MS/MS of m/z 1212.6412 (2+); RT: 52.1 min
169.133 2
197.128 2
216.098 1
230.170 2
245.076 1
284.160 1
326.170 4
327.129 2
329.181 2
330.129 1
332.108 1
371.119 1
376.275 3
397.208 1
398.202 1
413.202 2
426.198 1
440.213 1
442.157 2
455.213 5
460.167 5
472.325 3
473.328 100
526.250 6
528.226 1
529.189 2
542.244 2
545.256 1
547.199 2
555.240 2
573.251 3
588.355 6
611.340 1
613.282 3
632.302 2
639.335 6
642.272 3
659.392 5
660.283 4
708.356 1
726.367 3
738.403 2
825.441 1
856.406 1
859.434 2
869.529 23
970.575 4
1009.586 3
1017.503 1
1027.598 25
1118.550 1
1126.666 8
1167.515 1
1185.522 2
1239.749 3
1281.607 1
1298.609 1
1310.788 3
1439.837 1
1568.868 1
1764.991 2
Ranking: {"DESGALSPVEEALVGTPIADPK[+229.1629]": "very high, 99%"}
Formula: C103[13C]4H175N24[15N]O38
Backbone bonds with an ion: 17 of 21
Residues the ladder does not order: D1-E2, G4-A5, P8-V9, P17-I18
Fragment assignments: internal PV-CO = 169.13; internal PV = 197.13; internal SGA = 216.10; whole tag = 230.17; b2 = 245.08; internal SPV = 284.16; internal PVE = 326.17; internal SGAL = 329.18; internal EEA = 330.13; b3 = 332.11; b4-H2O = 371.12; y1 = 376.28; internal PIAD = 397.21; internal SPVE = 413.20; b5-H2O = 442.16; internal PVEE = 455.21; b5 = 460.17; y2 = 473.33; internal PVEEA = 526.25; a6 = 545.26; b6-H2O = 555.24; b6 = 573.25; y3 = 588.36; internal PVEEAL = 639.34; b7-H2O = 642.27; y4 = 659.39; b7 = 660.28; b9 = 856.41; y6 = 869.53; y7 = 970.58; y8-H2O = 1009.59; y8 = 1027.60; y9 = 1126.67; b12-H2O = 1167.52; b12 = 1185.52; y10 = 1239.75; b13 = 1298.61; y11 = 1310.79; y12 = 1439.84; y13 = 1568.87; y15 = 1764.99

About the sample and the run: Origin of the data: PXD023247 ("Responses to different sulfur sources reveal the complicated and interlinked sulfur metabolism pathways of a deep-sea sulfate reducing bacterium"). Sampled organism(s): Oceanidesulfovibrio marinus. The sample: run type: fraction series; strain: CS1; material: cells. The proteins were cleaved with trypsin. Instrument: Q Exactive Plus; fragmentation: HCD.